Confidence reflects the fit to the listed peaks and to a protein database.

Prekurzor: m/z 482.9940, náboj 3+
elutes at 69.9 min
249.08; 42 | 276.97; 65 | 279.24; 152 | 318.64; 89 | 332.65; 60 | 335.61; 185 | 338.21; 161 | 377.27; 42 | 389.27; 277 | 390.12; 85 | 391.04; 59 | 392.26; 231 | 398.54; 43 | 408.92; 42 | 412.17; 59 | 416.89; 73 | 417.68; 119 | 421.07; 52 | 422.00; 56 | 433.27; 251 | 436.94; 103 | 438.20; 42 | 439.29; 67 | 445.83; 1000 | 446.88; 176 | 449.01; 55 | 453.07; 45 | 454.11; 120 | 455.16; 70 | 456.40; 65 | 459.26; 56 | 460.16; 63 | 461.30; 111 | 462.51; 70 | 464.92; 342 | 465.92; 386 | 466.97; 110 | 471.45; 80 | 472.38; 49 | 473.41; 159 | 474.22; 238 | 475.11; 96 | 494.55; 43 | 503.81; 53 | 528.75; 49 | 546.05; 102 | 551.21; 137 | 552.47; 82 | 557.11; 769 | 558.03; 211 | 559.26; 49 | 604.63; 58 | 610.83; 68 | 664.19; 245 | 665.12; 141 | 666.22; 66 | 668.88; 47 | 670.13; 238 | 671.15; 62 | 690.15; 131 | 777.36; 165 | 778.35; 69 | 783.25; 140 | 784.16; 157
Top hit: KVILPIILPALEK, high, 99%
PTMs: none
Calculated monoisotopic mass: 1445.9585 Da
Mass error: +1.1 ppm
Share of listed intensity explained: 46%
Fragment assignments: 332.65 -> b6^2+; 335.61 -> y6^2+; 389.27 -> b7^2+; 392.26 -> y7^2+; 445.83 -> b8^2+; 454.11 -> b4; 460.16 -> y4; 551.21 -> b5; 557.11 -> y5; 558.03 -> y5 13C; 664.19 -> b6; 670.13 -> y6; 671.15 -> y6 13C; 777.36 -> b7; 778.35 -> b7 13C; 783.25 -> y7

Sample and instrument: Proteolysis: trypsin. The experiment used CID for fragmentation. MS2 resolution: low (0.5 m/z tolerance).